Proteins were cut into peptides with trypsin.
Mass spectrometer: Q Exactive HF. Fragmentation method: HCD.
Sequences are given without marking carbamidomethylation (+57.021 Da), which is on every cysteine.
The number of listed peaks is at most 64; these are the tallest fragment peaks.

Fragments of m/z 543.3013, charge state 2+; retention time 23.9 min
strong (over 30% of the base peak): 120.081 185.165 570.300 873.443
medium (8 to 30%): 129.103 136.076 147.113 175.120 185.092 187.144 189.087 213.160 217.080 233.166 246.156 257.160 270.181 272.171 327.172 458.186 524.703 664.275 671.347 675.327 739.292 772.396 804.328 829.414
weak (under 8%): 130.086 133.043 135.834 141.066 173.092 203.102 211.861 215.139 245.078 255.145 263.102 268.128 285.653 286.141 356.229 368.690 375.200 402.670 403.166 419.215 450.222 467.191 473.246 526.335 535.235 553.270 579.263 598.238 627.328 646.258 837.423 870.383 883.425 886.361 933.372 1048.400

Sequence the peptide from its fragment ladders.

The neutral mass is 1084.588 Da for the 2+ precursor at m/z 543.3013.

y series, C-terminal end first, starting from the mass of water plus a proton (19.018):
y1 175.120: +156.102 = R
y2 272.171: +97.051 = P
y4 473.246: +201.075 = a mass that would fit N + S
y5 570.300: +97.054 = P
y6 671.347: +101.047 = T
y7 772.396: +101.049 = T
y8 873.443: +101.047 = T
The last y ion falls 212.15 short of MH+, which corresponds to a mass that would fit L/I + V

Reading, N- to C-terminus: [212.15]TTTP[201.075]PR (unresolved stretches are given as masses).

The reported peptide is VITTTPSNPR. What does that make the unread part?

The gap of 212.15 is VI, calculated 212.152.
The gap of 201.075 is SN, calculated 201.075.
Calculated mass 1084.588 Da; observed 1084.588 Da.

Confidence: 0.99
Explained peaks: y8 (873.443); a2 (185.165); y5 (570.300); y7 (772.396); y6 (671.347); b2 (213.160); y1 (175.120); internal IT-CO (187.144); internal PS (185.092); y6-H2O++ (327.172); y2 (272.171); y5++ (285.653); y2-NH3 (255.145); y5-NH3 (553.270); internal IT (215.139); y4 (473.246); internal TT (203.102); internal TPS (286.141); internal TPS-H2O (268.128)